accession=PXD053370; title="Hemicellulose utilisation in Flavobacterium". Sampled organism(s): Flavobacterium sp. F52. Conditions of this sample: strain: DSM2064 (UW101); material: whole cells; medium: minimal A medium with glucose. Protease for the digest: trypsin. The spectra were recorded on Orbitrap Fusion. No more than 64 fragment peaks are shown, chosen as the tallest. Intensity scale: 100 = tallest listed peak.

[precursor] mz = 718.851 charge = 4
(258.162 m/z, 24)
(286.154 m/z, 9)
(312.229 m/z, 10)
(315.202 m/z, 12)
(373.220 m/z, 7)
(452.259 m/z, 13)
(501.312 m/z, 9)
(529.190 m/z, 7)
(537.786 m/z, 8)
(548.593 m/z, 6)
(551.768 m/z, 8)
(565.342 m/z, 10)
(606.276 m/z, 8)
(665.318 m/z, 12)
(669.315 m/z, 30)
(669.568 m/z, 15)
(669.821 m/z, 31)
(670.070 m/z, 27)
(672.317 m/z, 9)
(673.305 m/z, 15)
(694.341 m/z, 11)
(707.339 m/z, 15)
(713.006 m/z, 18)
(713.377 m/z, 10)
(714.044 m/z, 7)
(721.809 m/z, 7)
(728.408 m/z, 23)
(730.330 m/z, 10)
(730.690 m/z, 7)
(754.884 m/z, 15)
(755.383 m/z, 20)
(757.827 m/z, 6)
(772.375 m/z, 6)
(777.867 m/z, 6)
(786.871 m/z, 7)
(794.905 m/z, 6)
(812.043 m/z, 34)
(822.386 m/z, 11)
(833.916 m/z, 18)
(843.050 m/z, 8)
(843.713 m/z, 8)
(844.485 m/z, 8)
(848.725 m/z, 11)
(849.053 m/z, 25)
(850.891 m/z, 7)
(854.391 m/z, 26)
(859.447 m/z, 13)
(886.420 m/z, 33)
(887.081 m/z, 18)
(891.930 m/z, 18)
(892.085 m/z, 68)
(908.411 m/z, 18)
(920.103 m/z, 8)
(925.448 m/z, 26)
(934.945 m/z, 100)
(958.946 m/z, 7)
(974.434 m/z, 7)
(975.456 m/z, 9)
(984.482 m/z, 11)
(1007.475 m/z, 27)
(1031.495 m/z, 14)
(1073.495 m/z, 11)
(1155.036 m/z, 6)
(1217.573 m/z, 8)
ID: VVIQEDGERKEMELNAGDMYLHPAK, strong, 90%
Modified residues: none; Molecular formula: C123H198N34O41S2; Calculated mass: 2871.3895 Da; Bond coverage: 10 of 24; Precursor neutral mass: 2871.375 Da; Order not fixed by the main ion series: Q4-E13, L14-N15, G17-D18, P23-K25
Labelled peaks: 312.229 b3, 315.202 y3, 452.259 y4, 551.768 y10++, 565.342 y5, 669.315 y23++++, 669.568 y23++++ 13C, 669.821 y23++++ 13C2, 670.070 y23++++ 13C3, 728.408 y6, 772.375 b13++, 786.871 y14-NH3++, 850.891 y15-H2O++, 854.391 y22+++, 859.447 y7, 892.085 y23+++, 1007.475 b18++, 1031.495 y9